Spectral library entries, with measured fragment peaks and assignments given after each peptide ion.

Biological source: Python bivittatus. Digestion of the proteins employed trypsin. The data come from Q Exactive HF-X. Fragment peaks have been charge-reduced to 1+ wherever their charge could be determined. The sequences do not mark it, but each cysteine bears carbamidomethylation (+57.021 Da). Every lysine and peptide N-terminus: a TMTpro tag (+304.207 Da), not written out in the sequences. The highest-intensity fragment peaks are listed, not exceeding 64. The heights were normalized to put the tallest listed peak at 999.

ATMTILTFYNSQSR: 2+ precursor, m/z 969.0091
[110.072,11]
[112.087,11] (imm(R-NH3))
[120.081,24] (imm(F))
[136.076,19] (imm(Y))
[158.092,16] (y1-NH3)
[173.150,10]
[175.119,59] (y1)
[230.170,74]
[233.180,23]
[245.124,13] (y2-NH3)
[262.151,14] (y2)
[305.214,54] (intact tag)
[323.225,11]
[348.257,65] (a1)
[376.251,155] (b1)
[433.273,13]
[451.320,23]
[477.242,28] (y4)
[477.299,83] (b2)
[574.258,25] (y5-NH3)
[580.343,14] (a3)
[590.328,11] (b3-H2O)
[591.285,22] (y5)
[608.340,52] (b3)
[665.360,15]
[691.377,24] (b4-H2O)
[709.387,100] (b4)
[737.323,10] (y6-NH3)
[754.348,37] (y6)
[794.478,15] (a5)
[804.461,48] (b5-H2O)
[822.472,83] (b5)
[901.415,48] (y7)
[935.556,65] (b6)
[1002.464,81] (y8)
[1018.592,66] (b7-H2O)
[1036.604,51] (b7)
[1115.548,105] (y9)
[1165.661,30] (b8-H2O)
[1228.632,67] (y10)
[1329.680,84] (y11)
[1460.720,57] (y12)
[1517.743,13]
[1543.756,13] (y13-H2O)
[1561.769,118] (y13)
[1632.805,39]
[1689.839,11]
[1692.931,13]
[1704.843,21]
[1707.850,64]
[1719.848,15]
[1732.857,35]
[1736.863,66]
[1745.852,15]
[1758.855,31]
[1763.869,153]
[1775.876,208]
[1780.890,999]
[1808.881,68]
[1892.986,47]
[1918.996,64]
[1937.011,838] (p)
Probability: 99%

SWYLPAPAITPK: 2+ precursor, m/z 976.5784
[110.072,19]
[136.076,15] (imm(Y))
[141.102,16] (internal-PA-CO)
[169.097,62] (internal-PA)
[175.119,17]
[230.170,84]
[232.177,27]
[233.180,60]
[282.181,51] (internal-LPA)
[305.214,100] (intact tag)
[323.225,22]
[337.188,64] (internal-PAPA)
[364.252,29] (a1)
[365.218,33]
[374.236,22]
[383.229,43] (internal-PAIT)
[388.235,14]
[388.289,43]
[392.247,221] (b1)
[404.282,13]
[418.299,15]
[422.276,17]
[450.271,41] (internal-PAPAI)
[451.320,175] (y1)
[533.307,19]
[547.370,13]
[548.373,999] (y2)
[550.330,52] (a2)
[551.320,33] (internal-PAPAIT)
[560.315,44] (b2-H2O)
[578.326,234] (b2)
[605.395,22]
[612.332,14]
[631.410,29] (y3-H2O)
[649.421,295] (y3)
[713.394,200] (a3)
[723.379,37] (b3-H2O)
[741.389,735] (b3)
[762.505,72] (y4)
[770.458,21]
[773.472,12]
[826.478,62] (a4)
[827.481,70]
[833.543,15] (y5)
[836.462,24] (b4-H2O)
[854.474,731] (b4)
[912.585,18] (y6-H2O)
[930.594,142] (y6)
[931.598,165] (y6+i)
[939.551,15]
[951.526,35] (b5)
[994.568,16] (a6)
[995.572,18] (a6+i)
[1001.630,30] (y7)
[1022.563,197] (b6)
[1080.676,15] (y8-H2O)
[1098.684,287] (y8)
[1190.654,44] (b8)
[1211.771,40] (y9)
[1304.740,32]
[1405.787,39]
[1792.020,62]
[1797.039,74]
[1953.164,109]
Probability: 99%

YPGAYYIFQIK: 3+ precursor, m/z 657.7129
[110.072,42]
[119.049,42]
[120.081,241] (imm(F))
[136.076,999] (imm(Y))
[159.091,13]
[165.102,46]
[197.128,32]
[214.155,12]
[230.170,43]
[233.165,28] (internal-IF-CO)
[233.180,17]
[249.160,27] (internal-YI-CO)
[259.108,22]
[261.160,21] (internal-IF)
[276.134,110] (internal-FQ)
[277.154,22] (internal-YI)
[299.139,25] (internal-YY-CO)
[305.214,61] (intact tag)
[323.225,17]
[327.134,18] (internal-YY)
[388.287,19]
[389.218,20] (internal-IFQ)
[440.283,39] (a1)
[450.317,12]
[451.319,620] (y1)
[468.277,376] (b1)
[522.356,12]
[524.249,14]
[552.245,24] (internal-PGAYY)
[564.404,395] (y2)
[622.351,75] (b3)
[665.393,40] (a4)
[674.451,63] (y3-H2O)
[675.434,97] (y3-NH3)
[692.459,126] (y3)
[693.388,571] (b4)
[804.496,14]
[805.497,18]
[822.505,20] (y4-NH3)
[828.457,79] (a5)
[839.530,183] (y4)
[840.427,17]
[856.451,906] (b5)
[991.519,22] (a6)
[992.524,37]
[1019.514,483] (b6)
[1132.597,79] (b7)
[1279.664,15] (b8)
Probability: 99%

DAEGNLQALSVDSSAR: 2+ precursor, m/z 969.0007
[158.092,11] (y1-NH3)
[175.119,62] (y1)
[229.129,11] (y2-NH3)
[230.170,31]
[233.180,25]
[305.214,21] (intact tag)
[333.188,12] (y3)
[420.220,250] (y4)
[420.241,115] (b1)
[491.278,31] (b2)
[535.247,28] (y5)
[592.326,15] (a3)
[620.321,62] (b3)
[634.315,12] (y6)
[677.342,15] (b4)
[721.347,44] (y7)
[791.386,60] (b5)
[834.432,29] (y8)
[904.470,52] (b6)
[1032.527,90] (b7)
[1103.565,62] (b8)
[1146.611,26] (y11)
[1216.649,30] (b9)
[1260.654,11] (y12)
[1303.681,12] (b10)
[1317.676,73] (y13)
[1446.718,25] (y14)
[1499.744,14]
[1517.759,170]
[1632.784,16]
[1704.814,17]
[1707.824,15]
[1712.784,15]
[1716.799,22]
[1758.832,46]
[1762.847,62]
[1775.851,344]
[1779.865,272]
[1804.847,30]
[1809.870,11]
[1872.918,54]
[1918.969,112]
[1936.988,999] (p)
Probability: 99%

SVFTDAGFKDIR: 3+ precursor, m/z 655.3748
[110.072,152]
[120.081,170] (imm(F))
[124.087,75]
[136.076,84]
[156.077,33]
[158.092,41] (y1-NH3)
[175.119,264] (y1)
[230.170,126]
[232.177,36]
[233.180,71]
[271.176,37] (y2-NH3)
[288.203,999] (y2)
[305.214,130] (intact tag)
[323.225,198]
[388.289,69]
[392.247,104] (b1)
[418.299,33]
[451.320,152]
[463.320,30] (a2)
[491.315,93] (b2)
[562.352,41]
[580.363,45]
[638.384,69] (b3)
[664.414,28]
[752.428,28] (internal-GFKD)
[823.464,107]
[854.459,189] (b5)
[925.495,26] (b6)
[929.502,44]
[950.523,90]
[954.537,31]
[955.539,61]
[974.527,29]
[982.519,35] (b7)
[1031.549,37]
[1110.660,277] (y7)
[1144.633,32]
[1149.630,54]
[1152.642,45]
[1154.600,52]
[1225.683,30] (y8)
[1286.722,30]
[1326.730,45] (y9)
[1473.803,78] (y10)
[1516.778,85]
[1520.793,94]
[1544.810,36]
[1573.871,32]
[1625.814,51]
[1633.835,30]
[1642.840,50]
[1643.837,193]
[1649.865,92]
[1652.868,43]
[1653.870,77]
[1671.825,28]
[1676.916,215] (b10)
[1786.959,71]
[1790.976,28]
[1803.975,375]
[1807.988,453]
[1965.113,403]
[2458.346,52]
[2463.361,36]
Probability: 99%